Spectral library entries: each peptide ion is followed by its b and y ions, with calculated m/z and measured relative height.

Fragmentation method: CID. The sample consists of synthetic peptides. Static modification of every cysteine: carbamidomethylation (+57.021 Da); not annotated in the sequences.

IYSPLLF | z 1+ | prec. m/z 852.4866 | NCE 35
279.170 <3> y2
461.239 <3> b4
489.307 <57> y4
574.324 <22> b5
576.339 <22> y5
687.408 <100> b6

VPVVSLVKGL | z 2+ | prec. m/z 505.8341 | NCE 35
189.123 <5> y2
197.128 <18> b2
296.197 <25> b3
317.218 <14> y3
358.239 <1> y7^2+
395.265 <14> b4
407.773 <3> y8^2+
411.776 <2> b8^2+
416.287 <12> y4
440.287 <18> b9^2+
456.300 <100> y9^2+
482.297 <10> b5
529.371 <9> y5
595.381 <11> b6
616.403 <53> y6
694.450 <17> b7
715.471 <46> y7
814.540 <32> y8
822.545 <8> b8
879.566 <7> b9
911.592 <10> y9

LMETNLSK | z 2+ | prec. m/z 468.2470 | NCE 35
234.145 <2> y2
245.132 <22> b2
374.174 <4> b3
411.705 <4> y7^2+
461.272 <2> y4
562.320 <11> y5
691.362 <100> y6
702.349 <2> b6
789.381 <1> b7
822.403 <9> y7